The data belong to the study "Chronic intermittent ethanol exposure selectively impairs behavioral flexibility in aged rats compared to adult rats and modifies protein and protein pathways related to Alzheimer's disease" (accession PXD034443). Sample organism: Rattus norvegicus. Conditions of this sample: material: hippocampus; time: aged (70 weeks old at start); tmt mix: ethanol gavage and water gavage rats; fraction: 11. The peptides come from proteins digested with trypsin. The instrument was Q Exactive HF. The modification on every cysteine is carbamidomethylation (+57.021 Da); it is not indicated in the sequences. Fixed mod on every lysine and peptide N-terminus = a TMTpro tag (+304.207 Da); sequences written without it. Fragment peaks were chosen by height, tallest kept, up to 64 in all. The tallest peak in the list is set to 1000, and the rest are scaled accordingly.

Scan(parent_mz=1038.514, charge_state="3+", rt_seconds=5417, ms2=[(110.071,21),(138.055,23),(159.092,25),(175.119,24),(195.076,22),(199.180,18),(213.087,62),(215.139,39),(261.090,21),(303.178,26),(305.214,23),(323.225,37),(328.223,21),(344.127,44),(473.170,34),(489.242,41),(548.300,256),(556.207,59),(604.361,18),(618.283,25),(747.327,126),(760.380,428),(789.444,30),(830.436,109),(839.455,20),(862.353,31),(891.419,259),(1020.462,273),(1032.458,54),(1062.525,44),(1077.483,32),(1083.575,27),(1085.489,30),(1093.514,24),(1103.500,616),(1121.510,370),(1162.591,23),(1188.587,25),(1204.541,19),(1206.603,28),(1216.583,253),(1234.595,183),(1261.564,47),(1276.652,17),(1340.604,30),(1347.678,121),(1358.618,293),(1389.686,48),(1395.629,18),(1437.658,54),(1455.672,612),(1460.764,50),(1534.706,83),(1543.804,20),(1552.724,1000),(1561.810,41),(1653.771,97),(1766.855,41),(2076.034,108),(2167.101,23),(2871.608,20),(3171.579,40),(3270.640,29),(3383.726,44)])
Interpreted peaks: 175.119 (y1) | 213.087 (int PD) | 215.139 (int TL) | 261.090 (int ME) | 303.178 (y3) | 305.214 (tag ion) | 328.223 (int TLI) | 344.127 (int PDM) | 473.170 (int EPDM) | 489.242 (y5) | 548.300 (b3) | 618.283 (y6) | 747.327 (y7) | 760.380 (b5) | 862.353 (y8) | 891.419 (b6) | 1020.462 (b7) | 1032.458 (y10) | 1085.489 (y11-H2O) | 1093.514 (a8) | 1103.500 (y11) | 1121.510 (b8) | 1204.541 (y12) | 1206.603 (a9) | 1216.583 (b9-H2O) | 1234.595 (b9) | 1261.564 (y13) | 1340.604 (y14-H2O) | 1347.678 (b10) | 1358.618 (y14) | 1437.658 (y15-H2O) | 1455.672 (y15) | 1460.764 (b11) | 1534.706 (y16-H2O) | 1543.804 (b12-H2O) | 1552.724 (y16) | 1561.810 (b12) | 1653.771 (y17) | 1766.855 (y18)
Best hit: GGEPDMETLILTPPPGTAGLDEEGEAGR
Match confidence: high
Formula: C126[13C]7H214N32[15N]2O49S
Calculated mass: 3112.5195 Da
Bond coverage: 21 of 27
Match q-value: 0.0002
Precursor neutral mass: 3112.520 Da
Residues whose order the peaks leave open: G1-E3, P4-D5, G19-L20, G24-E25, A26-G27